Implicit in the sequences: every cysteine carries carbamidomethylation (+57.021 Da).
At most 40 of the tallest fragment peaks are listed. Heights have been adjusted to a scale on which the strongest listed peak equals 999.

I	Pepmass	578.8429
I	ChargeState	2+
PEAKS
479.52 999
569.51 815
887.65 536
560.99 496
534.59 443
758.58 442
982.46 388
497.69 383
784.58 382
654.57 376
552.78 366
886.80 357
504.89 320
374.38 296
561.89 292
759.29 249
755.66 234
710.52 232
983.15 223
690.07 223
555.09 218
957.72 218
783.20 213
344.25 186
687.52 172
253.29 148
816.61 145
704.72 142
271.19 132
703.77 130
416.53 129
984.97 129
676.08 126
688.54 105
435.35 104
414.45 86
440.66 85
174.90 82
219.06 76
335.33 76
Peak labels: [(253.29, "b2-NH3"), (374.38, "y3"), (569.51, "p-H2O^2"), (654.57, "b6"), (816.61, "y7"), (887.65, "y8"), (982.46, "b9")]
Best hit: LRALAEEAKR
Estimated confidence: very likely, 95%
Bonds covered: 5 of 9
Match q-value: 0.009
Protein match: Plectin (PLEC, Q15149)
Location: 1943-1952
Species: Homo sapiens
Residues whose order the peaks leave open: L1-R2, L4-E6, A8-K9

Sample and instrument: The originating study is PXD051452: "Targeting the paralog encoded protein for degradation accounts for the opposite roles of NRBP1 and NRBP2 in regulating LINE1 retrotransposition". The sample was sourced from Homo sapiens. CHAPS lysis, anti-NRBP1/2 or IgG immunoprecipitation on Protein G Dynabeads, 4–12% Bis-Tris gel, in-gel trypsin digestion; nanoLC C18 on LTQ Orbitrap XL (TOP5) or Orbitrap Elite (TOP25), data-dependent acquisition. Recorded for this sample: strain: MCF-7; material: cells; extract: immunoprecipitate, in-gel trypsin digest. Enzyme used for proteolysis: trypsin. Expect fragment mass errors of up to 0.5 m/z.